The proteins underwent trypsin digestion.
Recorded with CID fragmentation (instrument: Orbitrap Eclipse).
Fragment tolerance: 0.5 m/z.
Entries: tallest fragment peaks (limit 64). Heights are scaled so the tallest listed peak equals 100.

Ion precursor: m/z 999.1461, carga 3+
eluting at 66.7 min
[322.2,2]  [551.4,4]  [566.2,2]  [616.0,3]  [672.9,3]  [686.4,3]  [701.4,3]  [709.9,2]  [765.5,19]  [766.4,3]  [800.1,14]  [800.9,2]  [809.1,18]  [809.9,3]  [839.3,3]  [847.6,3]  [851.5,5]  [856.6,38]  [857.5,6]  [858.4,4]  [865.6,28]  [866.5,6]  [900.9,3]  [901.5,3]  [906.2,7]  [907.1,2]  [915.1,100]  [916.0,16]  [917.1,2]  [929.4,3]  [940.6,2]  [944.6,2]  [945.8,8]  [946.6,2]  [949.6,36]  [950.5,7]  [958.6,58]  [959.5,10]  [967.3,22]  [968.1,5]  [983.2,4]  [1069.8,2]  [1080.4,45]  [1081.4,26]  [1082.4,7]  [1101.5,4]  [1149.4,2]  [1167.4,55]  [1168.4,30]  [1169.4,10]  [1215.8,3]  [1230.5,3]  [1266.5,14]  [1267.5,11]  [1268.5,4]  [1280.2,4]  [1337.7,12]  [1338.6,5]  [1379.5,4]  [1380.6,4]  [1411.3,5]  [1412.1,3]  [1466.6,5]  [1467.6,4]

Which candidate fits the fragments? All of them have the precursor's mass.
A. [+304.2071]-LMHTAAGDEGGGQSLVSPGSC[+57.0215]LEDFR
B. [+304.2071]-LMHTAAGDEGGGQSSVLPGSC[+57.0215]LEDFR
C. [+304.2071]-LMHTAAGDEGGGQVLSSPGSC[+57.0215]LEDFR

The answer is A. Counting the matched b and y ions gives 28 for A, 25 for B and 24 for C.

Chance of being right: 99%
Matched peaks:
| m/z | ion |
|---|---|
| 322.2 | y2 |
| 566.2 | y4 |
| 839.3 | y6 |
| 1080.4 | y9 |
| 1167.4 | y10 |
| 1266.5 | y11 |
| 1379.5 | y12 |
| 1466.6 | y13 |
| 686.4 | b3 |
| 929.4 | b6 |
| 1101.5 | b8 |
| 551.4 | b8^2 |
| 1230.5 | b9 |
| 616.0 | b9^2 |
| 672.9 | b11^2 |
| 701.4 | b12^2 |
| 765.5 | b13^2 |
| 809.1 | b14^2 |
| 865.6 | b15^2 |
| 915.1 | b16^2 |
| 958.6 | b17^2 |
| 1280.2 | b23^2 |
| 1337.7 | b24^2 |
| 1411.3 | b25^2 |
| 1149.4 | y10-H2O |
| 800.1 | b14-H2O^2 |
| 856.6 | b15-H2O^2 |
| 949.6 | b17-H2O^2 |
| 1081.4 | y9+i |
| 1168.4 | y10+i |
| 1267.5 | y11+i |
| 1380.6 | y12+i |
| 1467.6 | y13+i |